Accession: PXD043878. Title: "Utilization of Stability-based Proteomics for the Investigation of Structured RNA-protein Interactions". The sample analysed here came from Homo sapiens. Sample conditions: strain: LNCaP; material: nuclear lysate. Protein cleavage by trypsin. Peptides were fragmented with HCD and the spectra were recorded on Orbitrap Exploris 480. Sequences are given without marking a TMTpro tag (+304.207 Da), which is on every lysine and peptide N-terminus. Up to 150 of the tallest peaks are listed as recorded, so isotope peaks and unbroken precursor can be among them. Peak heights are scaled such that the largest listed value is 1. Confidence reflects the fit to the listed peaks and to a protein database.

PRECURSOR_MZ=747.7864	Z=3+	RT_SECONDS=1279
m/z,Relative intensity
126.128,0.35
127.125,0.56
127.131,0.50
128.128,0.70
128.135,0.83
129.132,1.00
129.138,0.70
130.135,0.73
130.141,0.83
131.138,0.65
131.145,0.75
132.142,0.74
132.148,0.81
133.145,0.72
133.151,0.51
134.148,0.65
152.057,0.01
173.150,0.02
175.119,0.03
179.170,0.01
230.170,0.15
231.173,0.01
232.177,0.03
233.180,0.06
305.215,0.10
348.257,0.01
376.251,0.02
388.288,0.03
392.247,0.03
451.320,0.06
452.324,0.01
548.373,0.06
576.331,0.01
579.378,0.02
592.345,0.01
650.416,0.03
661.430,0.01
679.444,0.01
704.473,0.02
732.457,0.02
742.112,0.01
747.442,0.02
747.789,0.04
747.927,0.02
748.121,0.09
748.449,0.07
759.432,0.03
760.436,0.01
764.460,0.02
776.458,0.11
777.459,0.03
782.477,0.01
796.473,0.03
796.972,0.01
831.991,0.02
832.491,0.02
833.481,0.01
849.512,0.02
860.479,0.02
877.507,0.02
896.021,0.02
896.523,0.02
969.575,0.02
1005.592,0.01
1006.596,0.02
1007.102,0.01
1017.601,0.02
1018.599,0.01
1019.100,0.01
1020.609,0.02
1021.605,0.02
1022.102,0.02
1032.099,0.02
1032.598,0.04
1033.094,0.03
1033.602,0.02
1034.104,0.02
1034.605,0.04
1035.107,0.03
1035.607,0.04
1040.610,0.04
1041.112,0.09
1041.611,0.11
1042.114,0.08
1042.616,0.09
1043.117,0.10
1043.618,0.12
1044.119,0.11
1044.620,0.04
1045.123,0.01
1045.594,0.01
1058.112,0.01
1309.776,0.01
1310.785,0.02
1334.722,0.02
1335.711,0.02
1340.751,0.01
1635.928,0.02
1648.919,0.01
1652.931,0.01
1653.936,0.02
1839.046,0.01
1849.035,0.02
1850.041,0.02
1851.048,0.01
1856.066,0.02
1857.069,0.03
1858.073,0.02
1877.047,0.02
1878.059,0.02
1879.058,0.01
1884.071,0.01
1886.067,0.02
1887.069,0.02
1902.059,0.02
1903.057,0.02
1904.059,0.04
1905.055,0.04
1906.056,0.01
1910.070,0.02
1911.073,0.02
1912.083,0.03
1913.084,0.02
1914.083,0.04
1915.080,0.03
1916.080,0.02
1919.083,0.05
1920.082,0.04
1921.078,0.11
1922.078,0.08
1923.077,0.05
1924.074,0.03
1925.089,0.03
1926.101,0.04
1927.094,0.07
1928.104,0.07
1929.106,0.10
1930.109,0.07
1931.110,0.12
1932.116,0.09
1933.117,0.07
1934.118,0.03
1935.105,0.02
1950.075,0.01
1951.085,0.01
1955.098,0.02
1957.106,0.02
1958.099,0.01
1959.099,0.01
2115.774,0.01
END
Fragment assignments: 451.320 y1 +K, 579.378 y2 +Q, 650.416 y3 +A, 764.460 y4 +N, 392.247 b1 +S, 661.430 b3 +IR, 776.458 b4 +D, 877.507 b5 +T, 1045.594 b7 +PA, 796.473 b9^2 +KN, 831.991 b10^2 +A, 896.021 b11^2 +Q, 759.432 b4-NH3, 860.479 b5-NH3, 849.512 a5, 1017.601 a7, 742.112 precursor-NH3^3, 747.789 precursor^3, 305.215 tag ion, 126.128 reporter, 127.125 reporter, 127.131 reporter, 128.128 reporter, 128.135 reporter, 129.132 reporter, 129.138 reporter, 130.135 reporter, 130.141 reporter, 131.138 reporter, 131.145 reporter, 132.142 reporter, 132.148 reporter, 133.145 reporter, 133.151 reporter, 134.148 reporter, 452.324 y1 13C, 748.121 precursor^3 13C, 760.436 b4-NH3 13C, 777.459 b4 13C, 796.972 b9^2 13C, 832.491 b10^2 13C, 896.523 b11^2 13C, 1018.599 a7 13C
Possible identities:
- SIRDTPAKNAQK	confident
Formula: C79[13C]21H172N22[15N]6O28; Monoisotopic mass: 2240.3422 Da; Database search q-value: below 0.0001; Protein's organism: Homo sapiens; Neutral mass: 2240.337 Da